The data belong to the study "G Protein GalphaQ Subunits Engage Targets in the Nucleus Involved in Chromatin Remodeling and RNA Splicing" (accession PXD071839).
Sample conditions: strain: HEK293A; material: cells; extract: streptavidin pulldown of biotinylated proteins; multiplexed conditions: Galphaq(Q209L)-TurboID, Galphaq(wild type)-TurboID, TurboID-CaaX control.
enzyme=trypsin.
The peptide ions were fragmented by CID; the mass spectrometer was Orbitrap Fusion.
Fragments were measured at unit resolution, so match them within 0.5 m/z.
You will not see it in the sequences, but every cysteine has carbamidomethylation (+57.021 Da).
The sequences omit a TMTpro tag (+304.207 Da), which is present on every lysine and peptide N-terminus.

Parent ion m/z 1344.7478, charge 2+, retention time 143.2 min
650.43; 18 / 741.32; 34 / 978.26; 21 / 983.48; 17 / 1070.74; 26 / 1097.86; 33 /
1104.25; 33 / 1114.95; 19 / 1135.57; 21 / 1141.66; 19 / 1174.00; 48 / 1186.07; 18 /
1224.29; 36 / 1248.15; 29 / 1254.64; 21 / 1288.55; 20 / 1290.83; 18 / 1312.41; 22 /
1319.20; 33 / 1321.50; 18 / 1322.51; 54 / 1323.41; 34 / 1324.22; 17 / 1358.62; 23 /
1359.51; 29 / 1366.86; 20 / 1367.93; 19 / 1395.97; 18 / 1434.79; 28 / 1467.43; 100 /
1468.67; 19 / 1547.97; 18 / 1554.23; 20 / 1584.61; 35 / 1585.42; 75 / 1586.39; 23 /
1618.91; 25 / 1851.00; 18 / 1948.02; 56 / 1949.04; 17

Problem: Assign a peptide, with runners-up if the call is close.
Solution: IYCPPEASVLLASYAVQAK [99%]

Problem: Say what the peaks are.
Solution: 650.43 y3, 741.32 b3, 983.48 y6, 1070.74 y7, 1135.57 b7, 1141.66 y8, 1254.64 y9, 1321.50 b9, 1434.79 b10, 1547.97 b11, 1618.91 b12, 1851.00 y15, 1948.02 y16, 1949.04 y16 isotope

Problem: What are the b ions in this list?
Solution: b3, b7, b9, b10, b11 and b12.